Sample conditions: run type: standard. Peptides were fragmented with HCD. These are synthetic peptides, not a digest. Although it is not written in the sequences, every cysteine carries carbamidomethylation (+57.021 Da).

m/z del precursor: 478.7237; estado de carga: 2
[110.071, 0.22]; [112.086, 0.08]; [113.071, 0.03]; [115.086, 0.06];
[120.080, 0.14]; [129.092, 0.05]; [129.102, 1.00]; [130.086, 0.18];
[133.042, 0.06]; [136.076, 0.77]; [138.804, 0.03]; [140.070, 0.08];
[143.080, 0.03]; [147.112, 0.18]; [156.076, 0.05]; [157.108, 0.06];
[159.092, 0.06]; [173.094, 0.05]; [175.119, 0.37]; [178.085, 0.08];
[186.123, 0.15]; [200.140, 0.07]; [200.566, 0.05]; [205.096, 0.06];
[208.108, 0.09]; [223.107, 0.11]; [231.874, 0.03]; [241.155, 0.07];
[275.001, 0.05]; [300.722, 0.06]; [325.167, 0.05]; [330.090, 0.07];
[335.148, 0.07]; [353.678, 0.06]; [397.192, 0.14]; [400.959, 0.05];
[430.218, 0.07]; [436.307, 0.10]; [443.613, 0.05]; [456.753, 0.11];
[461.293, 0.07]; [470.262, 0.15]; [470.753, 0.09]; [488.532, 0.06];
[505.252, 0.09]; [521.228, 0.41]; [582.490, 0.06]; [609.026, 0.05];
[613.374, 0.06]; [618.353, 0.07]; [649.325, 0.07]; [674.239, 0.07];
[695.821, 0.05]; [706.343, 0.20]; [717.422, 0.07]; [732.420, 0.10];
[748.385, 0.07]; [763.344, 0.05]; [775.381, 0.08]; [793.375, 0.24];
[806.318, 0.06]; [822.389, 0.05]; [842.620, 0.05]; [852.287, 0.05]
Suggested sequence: YSGKWCR
Assignment confidence: 99%
Chemical formula: C42H61N13O11S; Theoretical neutral mass: 955.4334 Da; Explained intensity: 37%; Bonds covered: 6 of 6; Neutral mass: 955.433 Da; Order taken from the database: none
Fragment assignments:
[110.071, 0.22] unknown; [112.086, 0.08] immonium R-NH3; [113.071, 0.03] unknown; [115.086, 0.06] unknown;
[120.080, 0.14] unknown; [129.092, 0.05] unknown; [129.102, 1.00] unknown; [130.086, 0.18] unknown;
[133.042, 0.06] immonium C(cam); [136.076, 0.77] immonium Y; [138.804, 0.03] unknown; [140.070, 0.08] unknown;
[143.080, 0.03] unknown; [147.112, 0.18] unknown; [156.076, 0.05] unknown; [157.108, 0.06] y(1)-H2O;
[159.092, 0.06] immonium W; [173.094, 0.05] unknown; [175.119, 0.37] y(1); [178.085, 0.08] unknown;
[186.123, 0.15] unknown; [200.140, 0.07] unknown; [200.566, 0.05] unknown; [205.096, 0.06] unknown;
[208.108, 0.09] unknown; [223.107, 0.11] a(2); [231.874, 0.03] unknown; [241.155, 0.07] unknown;
[275.001, 0.05] unknown; [300.722, 0.06] unknown; [325.167, 0.05] y(4)^2; [330.090, 0.07] unknown;
[335.148, 0.07] y(2); [353.678, 0.06] y(5)^2; [397.192, 0.14] y(6)^2; [400.959, 0.05] unknown;
[430.218, 0.07] unknown; [436.307, 0.10] unknown; [443.613, 0.05] unknown; [456.753, 0.11] unknown;
[461.293, 0.07] unknown; [470.262, 0.15] unknown; [470.753, 0.09] unknown; [488.532, 0.06] unknown;
[505.252, 0.09] unknown; [521.228, 0.41] y(3); [582.490, 0.06] unknown; [609.026, 0.05] unknown;
[613.374, 0.06] unknown; [618.353, 0.07] unknown; [649.325, 0.07] y(4); [674.239, 0.07] unknown;
[695.821, 0.05] unknown; [706.343, 0.20] y(5); [717.422, 0.07] unknown; [732.420, 0.10] unknown;
[748.385, 0.07] unknown; [763.344, 0.05] unknown; [775.381, 0.08] unknown; [793.375, 0.24] y(6);
[806.318, 0.06] unknown; [822.389, 0.05] unknown; [842.620, 0.05] unknown; [852.287, 0.05] unknown